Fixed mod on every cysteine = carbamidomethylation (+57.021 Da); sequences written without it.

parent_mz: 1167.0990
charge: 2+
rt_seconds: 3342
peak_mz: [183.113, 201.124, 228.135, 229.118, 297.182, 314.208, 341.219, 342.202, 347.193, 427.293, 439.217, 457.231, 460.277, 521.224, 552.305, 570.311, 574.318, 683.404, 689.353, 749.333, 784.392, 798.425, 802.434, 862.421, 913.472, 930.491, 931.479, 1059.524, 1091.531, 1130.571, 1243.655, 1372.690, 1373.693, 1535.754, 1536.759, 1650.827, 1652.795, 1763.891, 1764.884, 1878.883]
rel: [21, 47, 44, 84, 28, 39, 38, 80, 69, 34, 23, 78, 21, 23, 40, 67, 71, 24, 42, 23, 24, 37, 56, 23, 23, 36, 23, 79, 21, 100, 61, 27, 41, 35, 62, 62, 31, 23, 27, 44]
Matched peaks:
* 201.124 = a2
* 228.135 = internal NI
* 229.118 = b2
* 314.208 = a3
* 342.202 = b3
* 347.193 = y3
* 457.231 = internal N[Deamidated]LLD
* 460.277 = y4
* 521.224 = internal LDYE
* 552.305 = b5-H2O
* 570.311 = b5
* 574.318 = y5
* 683.404 = b6
* 689.353 = y6
* 798.425 = b7
* 802.434 = y7
* 913.472 = y8-NH3
* 930.491 = y8
* 1059.524 = y9
* 1130.571 = y10
* 1243.655 = y11
* 1372.690 = y12
* 1373.693 = y12 isotope
* 1535.754 = y13
* 1536.759 = y13 isotope
* 1763.891 = y15
* 1764.884 = y15 isotope
* 1878.883 = y16
Call: LN[Deamidated]LLDLDYELAEQLDNIAEK
Chance of being right: 90%
Could also be: none
Modifications: deamidation on N2
Formula: C103H165N23O38
Precursor mass error: +6.4 ppm
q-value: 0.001
Observed mass: 2332.183 Da
Order not shown by the fragments: L1-N2, A18-K20

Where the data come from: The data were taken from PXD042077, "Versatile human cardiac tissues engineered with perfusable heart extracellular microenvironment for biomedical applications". Biological source: Sus scrofa domesticus. Sample conditions: material: decellularized heart extracellular matrix hydrogel. The protein sample was treated with trypsin for digestion. Instrument = Q Exactive HF; fragmentation = HCD.